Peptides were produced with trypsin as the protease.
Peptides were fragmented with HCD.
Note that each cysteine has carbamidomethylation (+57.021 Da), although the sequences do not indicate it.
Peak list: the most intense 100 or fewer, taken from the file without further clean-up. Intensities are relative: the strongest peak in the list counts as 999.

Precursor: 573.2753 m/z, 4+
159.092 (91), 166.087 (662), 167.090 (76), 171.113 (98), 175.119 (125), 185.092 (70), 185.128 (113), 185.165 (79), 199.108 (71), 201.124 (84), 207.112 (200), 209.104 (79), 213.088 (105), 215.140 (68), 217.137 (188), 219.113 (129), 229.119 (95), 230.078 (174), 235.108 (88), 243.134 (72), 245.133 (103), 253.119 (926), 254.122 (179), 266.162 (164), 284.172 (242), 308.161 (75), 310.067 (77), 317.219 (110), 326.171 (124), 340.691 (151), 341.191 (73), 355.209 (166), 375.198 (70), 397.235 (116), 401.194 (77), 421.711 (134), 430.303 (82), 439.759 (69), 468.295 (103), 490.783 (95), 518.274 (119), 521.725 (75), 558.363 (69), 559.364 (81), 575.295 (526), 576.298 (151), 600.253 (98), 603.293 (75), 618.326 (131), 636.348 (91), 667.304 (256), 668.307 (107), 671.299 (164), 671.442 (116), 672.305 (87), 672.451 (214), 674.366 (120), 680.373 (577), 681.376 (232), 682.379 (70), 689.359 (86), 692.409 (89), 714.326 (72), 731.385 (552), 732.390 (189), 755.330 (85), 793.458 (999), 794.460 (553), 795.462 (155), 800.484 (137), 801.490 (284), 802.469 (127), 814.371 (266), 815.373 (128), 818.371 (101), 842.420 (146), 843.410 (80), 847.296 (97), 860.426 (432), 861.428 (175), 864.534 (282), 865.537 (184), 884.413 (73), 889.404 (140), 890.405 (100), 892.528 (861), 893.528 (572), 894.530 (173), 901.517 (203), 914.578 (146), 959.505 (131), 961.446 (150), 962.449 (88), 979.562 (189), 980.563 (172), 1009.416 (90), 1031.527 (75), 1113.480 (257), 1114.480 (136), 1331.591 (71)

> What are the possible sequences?
NDNVPHMYAAFAVEGVGYAHK
Match probability: 99%

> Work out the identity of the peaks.
b2	230.08
y2-H2O	266.16
y2	284.17
y3	355.21
y8-H2O²⁺	421.71
y4	518.27
b9²⁺	521.73
y5	575.30
y5 isotope	576.30
int. PHMYAA	671.30
int. PHMYAA isotope	672.31
y6	674.37
y7	731.39
y7 isotope	732.39
y8-H2O	842.42
y8-NH3	843.41
y8	860.43
y8 isotope	861.43
y9	959.51
b10	1113.48
b10 isotope	1114.48
b12	1331.59
Likely interfering peptide: ALFFYEAER (2+), giving y1 175.12, b2 185.13, y3 375.20, y5 667.30, y6 814.37, y7 961.45